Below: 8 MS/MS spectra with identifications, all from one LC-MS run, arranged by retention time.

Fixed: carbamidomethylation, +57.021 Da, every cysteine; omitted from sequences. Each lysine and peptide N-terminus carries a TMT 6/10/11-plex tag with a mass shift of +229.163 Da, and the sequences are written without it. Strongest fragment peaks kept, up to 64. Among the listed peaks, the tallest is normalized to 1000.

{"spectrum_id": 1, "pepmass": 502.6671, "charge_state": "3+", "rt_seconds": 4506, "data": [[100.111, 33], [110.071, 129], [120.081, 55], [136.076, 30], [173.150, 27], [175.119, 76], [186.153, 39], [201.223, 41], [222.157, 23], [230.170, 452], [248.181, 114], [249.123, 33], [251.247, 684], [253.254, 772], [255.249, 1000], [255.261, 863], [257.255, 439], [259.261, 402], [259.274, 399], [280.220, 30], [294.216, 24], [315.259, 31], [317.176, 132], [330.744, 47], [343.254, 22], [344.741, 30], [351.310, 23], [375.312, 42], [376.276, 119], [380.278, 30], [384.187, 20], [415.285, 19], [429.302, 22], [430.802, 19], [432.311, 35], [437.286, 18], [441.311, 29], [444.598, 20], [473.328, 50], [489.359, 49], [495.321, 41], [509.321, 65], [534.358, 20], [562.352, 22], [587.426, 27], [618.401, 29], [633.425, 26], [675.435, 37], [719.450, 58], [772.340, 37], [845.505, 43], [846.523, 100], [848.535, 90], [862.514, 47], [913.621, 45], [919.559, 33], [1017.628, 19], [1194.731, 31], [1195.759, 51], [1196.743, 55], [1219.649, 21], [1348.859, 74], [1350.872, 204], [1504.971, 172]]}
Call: KTVTEIK - 90%
PTMs: only the fixed ones
Molecular formula: C60[13C]12H127N12[15N]3O18
Monoisotopic mass: 1504.9797 Da
Precursor mass error: -0.2 ppm
Intensity explained: 12%
Backbone bonds with an ion: 6 of 6
Annotation: whole tag (230.170), b1++ (294.216), b2++ (344.741), y1 (376.276), y2 (489.359), b5++ (509.321), b1 (587.426), y3 (618.401), y4 (719.450), y6 (919.559), b5 (1017.628)

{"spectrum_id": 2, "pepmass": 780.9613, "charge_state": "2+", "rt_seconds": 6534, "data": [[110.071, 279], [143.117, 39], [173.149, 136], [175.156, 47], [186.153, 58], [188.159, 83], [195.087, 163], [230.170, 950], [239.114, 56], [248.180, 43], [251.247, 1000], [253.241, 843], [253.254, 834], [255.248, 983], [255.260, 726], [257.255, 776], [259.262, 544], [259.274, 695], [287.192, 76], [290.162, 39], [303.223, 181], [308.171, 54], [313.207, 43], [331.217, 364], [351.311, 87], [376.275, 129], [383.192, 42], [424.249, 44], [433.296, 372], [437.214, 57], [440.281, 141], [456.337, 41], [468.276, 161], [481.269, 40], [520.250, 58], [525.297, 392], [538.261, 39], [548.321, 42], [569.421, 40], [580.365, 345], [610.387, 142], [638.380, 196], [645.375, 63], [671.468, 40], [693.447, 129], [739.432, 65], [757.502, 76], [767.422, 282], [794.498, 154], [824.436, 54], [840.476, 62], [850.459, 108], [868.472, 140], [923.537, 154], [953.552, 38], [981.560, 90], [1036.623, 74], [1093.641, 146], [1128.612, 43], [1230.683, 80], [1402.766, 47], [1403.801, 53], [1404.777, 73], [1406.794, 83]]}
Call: THGIETIFGK - 99%
PTMs: only the fixed ones
Molecular formula: C66[13C]8H119N15[15N]2O19
Monoisotopic mass: 1559.9077 Da
Precursor mass error: +0.2 ppm
Intensity explained: 38%
Backbone bonds with an ion: 9 of 9
Annotation: imm. H (110.071), whole tag (230.170), a1 (303.223), int(HGI) (308.171), b1 (331.217), y1 (376.275), y2 (433.296), int(HGIE) (437.214), a2 (440.281), b2 (468.276), b3 (525.297), y3 (580.365), a4 (610.387), b4 (638.380), y4 (693.447), a5 (739.432), b5 (767.422), y5 (794.498), a6 (840.476), b6-H2O (850.459), b6 (868.472), y6 (923.537), b7 (981.560), y7 (1036.623), y8 (1093.641)

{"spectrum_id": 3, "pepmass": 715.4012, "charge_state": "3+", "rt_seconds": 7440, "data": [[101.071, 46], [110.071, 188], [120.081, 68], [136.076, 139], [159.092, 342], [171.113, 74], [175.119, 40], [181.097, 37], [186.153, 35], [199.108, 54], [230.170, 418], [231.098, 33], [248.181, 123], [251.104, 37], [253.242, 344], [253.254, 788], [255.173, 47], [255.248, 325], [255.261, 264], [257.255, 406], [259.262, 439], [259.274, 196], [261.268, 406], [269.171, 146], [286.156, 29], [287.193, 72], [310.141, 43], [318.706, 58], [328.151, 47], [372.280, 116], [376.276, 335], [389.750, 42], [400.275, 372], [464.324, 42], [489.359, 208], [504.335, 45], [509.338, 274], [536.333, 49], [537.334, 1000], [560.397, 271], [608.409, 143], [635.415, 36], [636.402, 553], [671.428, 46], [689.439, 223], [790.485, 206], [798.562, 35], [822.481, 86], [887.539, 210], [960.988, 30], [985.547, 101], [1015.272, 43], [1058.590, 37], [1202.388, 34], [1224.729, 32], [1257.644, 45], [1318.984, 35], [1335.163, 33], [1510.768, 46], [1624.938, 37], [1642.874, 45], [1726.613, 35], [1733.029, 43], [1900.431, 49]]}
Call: GLHVWYTGNPTEALK - 99%
PTMs: only the fixed ones
Molecular formula: C94[13C]8H156N22[15N]2O26
Monoisotopic mass: 2143.1832 Da
Precursor mass error: -0.7 ppm
Intensity explained: 57%
Backbone bonds with an ion: 12 of 14
Annotation: imm. H (110.071), imm. Y (136.076), imm. W (159.092), int(PT-CO) (171.113), int(PT-H2O) (181.097), int(PT) (199.108), whole tag (230.170), int(TE) (231.098), b3++ (269.171), int(VW) (286.156), b1 (287.193), int(PTE-H2O) (310.141), b4++ (318.706), int(PTE) (328.151), a2 (372.280), y1 (376.276), b2 (400.275), y2 (489.359), a3 (509.338), b3 (537.334), y3 (560.397), a4 (608.409), b4 (636.402), y4-H2O (671.428), y4 (689.439), y5 (790.485), b5 (822.481), y6 (887.539), b6 (985.547)

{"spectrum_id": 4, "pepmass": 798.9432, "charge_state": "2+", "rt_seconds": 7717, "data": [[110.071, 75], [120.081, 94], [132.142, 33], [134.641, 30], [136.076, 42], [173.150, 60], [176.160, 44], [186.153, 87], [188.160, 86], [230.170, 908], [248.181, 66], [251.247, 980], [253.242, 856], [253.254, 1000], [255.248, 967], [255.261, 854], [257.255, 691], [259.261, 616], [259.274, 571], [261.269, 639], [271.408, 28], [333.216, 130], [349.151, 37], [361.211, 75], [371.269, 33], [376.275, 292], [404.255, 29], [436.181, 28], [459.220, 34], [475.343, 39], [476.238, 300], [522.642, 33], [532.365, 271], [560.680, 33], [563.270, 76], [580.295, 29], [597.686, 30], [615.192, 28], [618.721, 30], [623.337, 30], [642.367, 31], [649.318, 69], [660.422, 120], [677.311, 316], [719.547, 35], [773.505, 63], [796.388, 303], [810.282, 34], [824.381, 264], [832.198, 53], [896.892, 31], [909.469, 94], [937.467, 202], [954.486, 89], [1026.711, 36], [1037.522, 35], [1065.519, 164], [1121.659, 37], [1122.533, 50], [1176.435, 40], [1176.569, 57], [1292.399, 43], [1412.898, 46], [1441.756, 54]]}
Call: MDSNFLQGVK - 99%
PTMs: only the fixed ones
Molecular formula: C65[13C]8H119N15[15N]2O20S
Monoisotopic mass: 1595.8747 Da
Precursor mass error: -1.8 ppm
Intensity explained: 31%
Backbone bonds with an ion: 9 of 9
Annotation: imm. F (120.081), whole tag (230.170), a1 (333.216), b1 (361.211), y1 (376.275), y2 (475.343), b2 (476.238), y3 (532.365), b3 (563.270), a4 (649.318), y4 (660.422), b4 (677.311), y5 (773.505), a5 (796.388), b5 (824.381), a6 (909.469), b6 (937.467), a7 (1037.522), b7 (1065.519), y8 (1121.659), b8 (1122.533)

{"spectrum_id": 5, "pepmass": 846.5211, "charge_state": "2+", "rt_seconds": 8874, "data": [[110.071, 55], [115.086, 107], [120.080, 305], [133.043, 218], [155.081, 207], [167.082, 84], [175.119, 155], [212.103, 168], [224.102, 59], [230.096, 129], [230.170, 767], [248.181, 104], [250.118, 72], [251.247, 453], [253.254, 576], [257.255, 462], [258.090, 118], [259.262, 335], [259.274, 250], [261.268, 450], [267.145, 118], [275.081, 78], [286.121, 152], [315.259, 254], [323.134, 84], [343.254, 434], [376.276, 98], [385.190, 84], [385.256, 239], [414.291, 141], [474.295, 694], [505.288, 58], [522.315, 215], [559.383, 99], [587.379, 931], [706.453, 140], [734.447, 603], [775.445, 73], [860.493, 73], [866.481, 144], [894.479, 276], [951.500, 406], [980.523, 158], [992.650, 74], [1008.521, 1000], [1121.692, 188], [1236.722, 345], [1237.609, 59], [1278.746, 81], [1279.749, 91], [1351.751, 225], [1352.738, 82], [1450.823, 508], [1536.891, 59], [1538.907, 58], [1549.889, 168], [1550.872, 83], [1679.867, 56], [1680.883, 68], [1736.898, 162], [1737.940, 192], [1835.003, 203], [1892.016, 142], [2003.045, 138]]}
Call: IAPIYVELSTK - 90%
PTMs: only the fixed ones
Molecular formula: C74[13C]8H136N14[15N]2O21
Monoisotopic mass: 1691.0275 Da
Precursor mass error: +0.1 ppm
Intensity explained: 13%
Backbone bonds with an ion: 3 of 10
Annotation: whole tag (230.170), a1 (315.259), b1 (343.254), y1 (376.276), b2 (414.291), y9 (1278.746), y9 isotope (1279.749)
Likely also present: IMLFCGGPCTQGPGMVVDDELKHPIR/4 at m/z 847.19, with y1 (175.119), y3 (385.256), b2 (474.295), y4 (522.315), b3 (587.379), b4 (734.447), b5 (894.479), b6 (951.500), y6 (992.650), b7 (1008.521), y7 (1121.692), y8 (1236.722), y9 (1351.751), y10 (1450.823), y11 (1549.889), y14 (1835.003), y15 (1892.016)

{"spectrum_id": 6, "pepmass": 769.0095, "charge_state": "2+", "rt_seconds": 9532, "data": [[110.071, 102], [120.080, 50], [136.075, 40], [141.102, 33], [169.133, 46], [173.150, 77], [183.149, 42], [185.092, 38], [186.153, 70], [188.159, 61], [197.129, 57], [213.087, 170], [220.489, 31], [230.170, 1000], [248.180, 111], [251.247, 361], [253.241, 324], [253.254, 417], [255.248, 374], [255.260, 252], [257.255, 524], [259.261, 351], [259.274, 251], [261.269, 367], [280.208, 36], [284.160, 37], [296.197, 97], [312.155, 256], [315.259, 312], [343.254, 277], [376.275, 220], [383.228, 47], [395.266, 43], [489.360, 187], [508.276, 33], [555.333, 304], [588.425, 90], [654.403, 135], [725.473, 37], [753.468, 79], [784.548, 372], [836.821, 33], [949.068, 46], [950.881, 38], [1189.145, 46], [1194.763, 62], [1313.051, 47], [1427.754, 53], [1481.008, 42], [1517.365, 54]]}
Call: LPDVVPVVLK - 99%
PTMs: only the fixed ones
Molecular formula: C68[13C]8H131N13[15N]2O17
Monoisotopic mass: 1536.0056 Da
Precursor mass error: -0.8 ppm
Intensity explained: 43%
Backbone bonds with an ion: 7 of 9
Annotation: whole tag (230.170), int(VVP) (296.197), int(PDV) (312.155), a1 (315.259), b1 (343.254), y1 (376.275), int(VVPV) (395.266), y2 (489.360), int(PDVVP) (508.276), b3 (555.333), y3 (588.425), b4 (654.403), a5 (725.473), b5 (753.468), y5 (784.548), y9 (1194.763)

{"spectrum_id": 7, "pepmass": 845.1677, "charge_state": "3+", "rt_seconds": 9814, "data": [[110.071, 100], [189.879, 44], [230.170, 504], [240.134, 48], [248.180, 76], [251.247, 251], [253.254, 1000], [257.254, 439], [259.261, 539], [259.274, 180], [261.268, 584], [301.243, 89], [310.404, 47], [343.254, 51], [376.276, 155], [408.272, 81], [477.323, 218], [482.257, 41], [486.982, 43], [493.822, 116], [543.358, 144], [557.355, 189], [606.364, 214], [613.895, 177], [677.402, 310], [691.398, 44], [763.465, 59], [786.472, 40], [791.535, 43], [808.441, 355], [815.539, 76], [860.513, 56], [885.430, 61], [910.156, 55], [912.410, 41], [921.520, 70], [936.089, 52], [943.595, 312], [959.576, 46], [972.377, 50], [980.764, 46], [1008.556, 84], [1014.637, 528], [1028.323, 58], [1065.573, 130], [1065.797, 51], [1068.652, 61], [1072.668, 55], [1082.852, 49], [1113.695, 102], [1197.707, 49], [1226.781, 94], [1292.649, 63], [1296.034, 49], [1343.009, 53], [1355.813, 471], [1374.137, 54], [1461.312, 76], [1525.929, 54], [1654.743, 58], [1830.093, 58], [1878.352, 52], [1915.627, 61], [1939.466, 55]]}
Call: VKEQAVLELGSLMAETK - 99%
PTMs: only the fixed ones
Molecular formula: C104[13C]12H200N23[15N]3O33S
Monoisotopic mass: 2532.4805 Da
Precursor mass error: +0.3 ppm
Intensity explained: 45%
Backbone bonds with an ion: 14 of 16
Annotation: whole tag (230.170), a1 (301.243), y1 (376.276), b3++ (408.272), y2 (477.323), b6++ (557.355), y3 (606.364), b7++ (613.895), y4 (677.402), b10++ (763.465), y5 (808.441), b3 (815.539), y6 (921.520), b4 (943.595), y7 (1008.556), b5 (1014.637), y8 (1065.573), b6 (1113.695), b7 (1226.781), b8 (1355.813), b10 (1525.929)

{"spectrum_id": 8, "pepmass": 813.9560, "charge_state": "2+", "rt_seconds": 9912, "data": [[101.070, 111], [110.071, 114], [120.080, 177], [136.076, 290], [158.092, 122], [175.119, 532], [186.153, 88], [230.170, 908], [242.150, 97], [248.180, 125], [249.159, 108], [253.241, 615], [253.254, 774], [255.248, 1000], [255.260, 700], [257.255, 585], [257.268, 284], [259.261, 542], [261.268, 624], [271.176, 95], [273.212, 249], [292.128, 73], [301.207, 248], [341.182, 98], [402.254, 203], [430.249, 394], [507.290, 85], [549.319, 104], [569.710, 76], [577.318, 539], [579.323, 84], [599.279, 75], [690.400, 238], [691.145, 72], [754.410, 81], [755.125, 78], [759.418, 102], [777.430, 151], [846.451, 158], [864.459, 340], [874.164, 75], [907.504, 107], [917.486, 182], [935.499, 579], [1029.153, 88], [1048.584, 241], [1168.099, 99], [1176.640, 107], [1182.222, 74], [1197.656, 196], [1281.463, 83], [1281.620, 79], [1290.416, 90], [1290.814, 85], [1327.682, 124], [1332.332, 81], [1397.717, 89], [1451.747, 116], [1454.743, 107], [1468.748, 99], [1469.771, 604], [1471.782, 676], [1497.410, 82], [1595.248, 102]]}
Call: AEFISSAIQYLR - 99%
PTMs: only the fixed ones
Molecular formula: C72[13C]4H120N17[15N]O21
Monoisotopic mass: 1625.8980 Da
Precursor mass error: -0.3 ppm
Intensity explained: 42%
Backbone bonds with an ion: 10 of 11
Annotation: imm. Q (101.070), imm. F (120.080), imm. Y (136.076), y1-NH3 (158.092), y1 (175.119), whole tag (230.170), y2-NH3 (271.176), a1 (273.212), b1 (301.207), a2 (402.254), b2 (430.249), a3 (549.319), b3 (577.318), y4 (579.323), b4 (690.400), b5-H2O (759.418), b5 (777.430), b6-H2O (846.451), b6 (864.459), a7 (907.504), b7-H2O (917.486), b7 (935.499), b8 (1048.584), b9 (1176.640), y10 (1197.656)

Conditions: Species sampled: Mytilus galloprovincialis. Sample conditions: material: oocytes; multiplexed conditions: seawater control, DMSO 1.5 M, ethylene glycol 1.5 M, each cryoprotectant with flash freezing or monitored slow freezing; fraction: 7. Peptides were generated by digestion with trypsin. Instrument used: LTQ Orbitrap Elite.